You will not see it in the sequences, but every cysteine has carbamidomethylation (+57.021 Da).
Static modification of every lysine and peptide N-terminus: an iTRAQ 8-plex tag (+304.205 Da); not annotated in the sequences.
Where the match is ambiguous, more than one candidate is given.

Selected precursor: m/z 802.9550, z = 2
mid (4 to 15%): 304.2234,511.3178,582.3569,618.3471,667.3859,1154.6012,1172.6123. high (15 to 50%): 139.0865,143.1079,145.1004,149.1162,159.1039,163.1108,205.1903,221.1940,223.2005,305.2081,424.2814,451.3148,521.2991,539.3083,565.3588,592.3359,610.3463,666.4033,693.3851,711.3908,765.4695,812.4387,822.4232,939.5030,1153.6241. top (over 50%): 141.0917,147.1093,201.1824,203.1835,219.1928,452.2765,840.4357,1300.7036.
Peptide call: FSATEVTNK
Estimated confidence: confident
PTMs: only the fixed ones
Formula: C57[13C]14H117N17[15N]2O22
Mass error: -4.8 ppm
Fragment ions:
305.2081: whole tag
424.2814: a_1
451.3148: y_1
452.2765: b_1
511.3178: a_2
521.2991: b_2-H2O
539.3083: b_2
565.3588: y_2
582.3569: a_3
592.3359: b_3-H2O
610.3463: b_3
666.4033: y_3
693.3851: b_4-H2O
711.3908: b_4
765.4695: y_4
812.4387: a_5
822.4232: b_5-H2O
840.4357: b_5
939.5030: b_6
1153.6241: y_8
1154.6012: b_8

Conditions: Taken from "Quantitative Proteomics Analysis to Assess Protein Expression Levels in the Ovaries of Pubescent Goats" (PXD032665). Source organism: Capra hircus. Experimental condition: strain: Anhui white goat; material: ovary; itraq mix: prepubertal and pubertal ovaries. Proteins were proteolysed with trypsin. Spectrometer: Q Exactive HF.